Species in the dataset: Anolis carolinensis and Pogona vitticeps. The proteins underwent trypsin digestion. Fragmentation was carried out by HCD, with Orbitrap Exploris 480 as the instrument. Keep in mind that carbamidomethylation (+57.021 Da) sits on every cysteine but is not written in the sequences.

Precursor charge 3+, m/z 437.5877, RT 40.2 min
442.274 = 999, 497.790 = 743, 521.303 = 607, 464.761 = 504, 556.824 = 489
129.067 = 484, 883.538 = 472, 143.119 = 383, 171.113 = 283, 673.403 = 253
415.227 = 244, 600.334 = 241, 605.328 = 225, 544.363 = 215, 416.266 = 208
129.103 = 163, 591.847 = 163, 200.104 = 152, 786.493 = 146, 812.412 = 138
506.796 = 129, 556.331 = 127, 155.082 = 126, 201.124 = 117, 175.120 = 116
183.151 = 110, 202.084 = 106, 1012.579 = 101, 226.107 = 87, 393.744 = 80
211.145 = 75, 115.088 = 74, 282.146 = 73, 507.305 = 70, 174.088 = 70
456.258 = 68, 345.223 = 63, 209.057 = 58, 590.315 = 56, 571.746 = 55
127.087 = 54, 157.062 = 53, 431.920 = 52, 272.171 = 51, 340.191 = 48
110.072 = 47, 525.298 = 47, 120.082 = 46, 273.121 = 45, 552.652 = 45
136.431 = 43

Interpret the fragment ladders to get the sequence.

The neutral mass of the precursor (m/z 437.5877, 3+) is 1309.741 Da.

y series | from C-terminus | start H2O + H+ (19.018):
y1 175.120: +156.102 = R
y3 345.223: +170.103 = possibly A + V, or G + L/I (order not shown)
y4 416.266: +71.043 = A
y5 544.363: +128.097 = K
y6 673.403: +129.040 = E
y7 786.493: +113.090 = L/I
y8 883.538: +97.045 = P
y9 1012.579: +129.041 = E
What remains between the final y ion and the whole peptide (MH+)? 298.17 = an open gap

Here is the b series, read from the N-terminus and starting from a proton (1.007):
b? 129.067: +128.060 = possibly Q, or A + G (order not shown)
b? 200.104: +71.037 = A

From b 200.104, y 1012.579 and the neutral mass: 99.07 = V

Sequence with mass gaps: {128.060}AVEPLEKA{170.103}R. Any L could be I.

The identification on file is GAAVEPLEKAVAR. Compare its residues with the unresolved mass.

GA weighs 128.059, for the gap of 128.060.
VA weighs 170.106, for the gap of 170.103.
Its calculated mass is 1309.735 Da, and the precursor gives 1309.741.

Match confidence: 99%
Identified fragments: b2 (129.067), AV-CO internal (143.119), AV internal (171.113), y1 (175.120), PL-CO internal (183.151), b3 (200.104), PL internal (211.145), EPL internal (340.191), y3 (345.223), y7++ (393.744), y4 (416.266), precursor-NH3+++ (431.920), y8++ (442.274), y9-H2O++ (497.790), y9++ (506.796), y5 (544.363), y10++ (556.331), y11++ (591.847), y6 (673.403), y7 (786.493), y8 (883.538), y9 (1012.579)